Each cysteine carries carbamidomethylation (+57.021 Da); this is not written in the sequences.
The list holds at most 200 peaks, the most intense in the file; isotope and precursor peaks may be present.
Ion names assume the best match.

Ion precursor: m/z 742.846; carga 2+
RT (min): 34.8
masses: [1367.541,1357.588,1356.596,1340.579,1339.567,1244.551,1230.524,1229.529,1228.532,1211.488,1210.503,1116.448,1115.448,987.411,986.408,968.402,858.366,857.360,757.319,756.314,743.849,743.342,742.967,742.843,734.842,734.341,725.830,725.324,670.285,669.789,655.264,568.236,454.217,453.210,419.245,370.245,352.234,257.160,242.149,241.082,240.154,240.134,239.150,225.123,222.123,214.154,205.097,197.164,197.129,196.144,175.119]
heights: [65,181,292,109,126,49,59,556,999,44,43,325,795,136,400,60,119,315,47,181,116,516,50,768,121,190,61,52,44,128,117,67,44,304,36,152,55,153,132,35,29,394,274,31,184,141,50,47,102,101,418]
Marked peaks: 175.119 [y1], 214.154 [internal QI-CO], 239.150 [b2-H2O], 240.134 [b2-NH3], 240.154 [b2-H2O 13C], 242.149 [internal QI], 257.160 [b2], 352.234 [b3-H2O], 370.245 [b3], 453.210 [y3], 454.217 [y3 13C], 568.236 [y4], 655.264 [y5], 669.789 [y11-H2O++], 670.285 [y11-H2O++ 13C], 734.341 [precursor-NH3++], 734.842 [precursor-NH3++ 13C], 742.843 [precursor++], 743.342 [precursor++ 13C], 743.849 [precursor++ 13C2], 756.314 [y6], 757.319 [y6 13C], 857.360 [y7], 858.366 [y7 13C], 968.402 [y8-H2O], 986.408 [y8], 987.411 [y8 13C], 1115.448 [y9], 1116.448 [y9 13C], 1228.532 [y10], 1229.529 [y10 13C], 1230.524 [y10 13C2], 1339.567 [y11-NH3], 1340.579 [y11-NH3 13C], 1356.596 [y11], 1357.588 [y11 13C]
Suggested sequence: KQIEETTSDYDR (secure, 99%)
Elemental formula: C61H97N17O26
Calculated mass: 1483.6791 Da
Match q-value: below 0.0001
Protein match: Chaperonin GroEL (groEL, P30718)
Protein's organism: Pseudomonas aeruginosa
Order not shown by the fragments: Y10-D11

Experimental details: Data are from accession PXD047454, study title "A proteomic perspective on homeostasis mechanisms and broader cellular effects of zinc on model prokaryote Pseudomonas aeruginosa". The analysed material came from Pseudomonas aeruginosa PAO1. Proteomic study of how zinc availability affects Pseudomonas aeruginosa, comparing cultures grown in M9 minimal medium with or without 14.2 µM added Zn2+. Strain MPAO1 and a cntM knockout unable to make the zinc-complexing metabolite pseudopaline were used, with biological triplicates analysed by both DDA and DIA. Sample conditions: material: cells; medium: M9 minimal medium; time: 16 h (mid-log phase). Digestion enzyme: trypsin. Measurements were performed with Q Exactive as the instrument.